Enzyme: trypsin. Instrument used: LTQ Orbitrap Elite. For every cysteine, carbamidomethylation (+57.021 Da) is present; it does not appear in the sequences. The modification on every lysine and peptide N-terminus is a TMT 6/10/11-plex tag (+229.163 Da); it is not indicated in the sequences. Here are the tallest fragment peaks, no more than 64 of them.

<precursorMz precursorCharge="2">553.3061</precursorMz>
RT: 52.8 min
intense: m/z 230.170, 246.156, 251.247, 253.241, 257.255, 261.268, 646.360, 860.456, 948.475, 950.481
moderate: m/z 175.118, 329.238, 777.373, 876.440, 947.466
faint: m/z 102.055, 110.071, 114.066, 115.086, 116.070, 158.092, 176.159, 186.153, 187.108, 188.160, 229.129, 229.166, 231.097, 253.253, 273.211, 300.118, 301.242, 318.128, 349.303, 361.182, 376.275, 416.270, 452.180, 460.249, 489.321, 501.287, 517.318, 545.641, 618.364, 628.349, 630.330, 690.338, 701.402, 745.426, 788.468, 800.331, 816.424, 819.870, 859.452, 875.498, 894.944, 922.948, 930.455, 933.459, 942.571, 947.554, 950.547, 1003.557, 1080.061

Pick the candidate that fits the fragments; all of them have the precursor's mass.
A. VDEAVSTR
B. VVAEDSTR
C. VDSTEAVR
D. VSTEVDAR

Choice D (VSTEVDAR). Compare the matched b and y ions: 3 for A, 3 for B, 3 for C and 12 for D.

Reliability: high, 99%
Fragment ions: 175.118 [y(1)+], 246.156 [y(2)+], 361.182 [y(3)+], 460.249 [y(4)+], 690.338 [y(6)+], 777.373 [y(7)+], 329.238 [b(1)+], 416.270 [b(2)+], 517.318 [b(3)+], 646.360 [b(4)+], 745.426 [b(5)+], 860.456 [b(6)+], 158.092 [y(1)-NH3+], 229.129 [y(2)-NH3+], 628.349 [b(4)-H2O+], 301.242 [a(1)+], 489.321 [a(3)+], 618.364 [a(4)+], 231.097 [int. TE], 300.118 [int. STE-H2O], 318.128 [int. STE], 102.055 [immonium E], 230.170 [cleaved tag]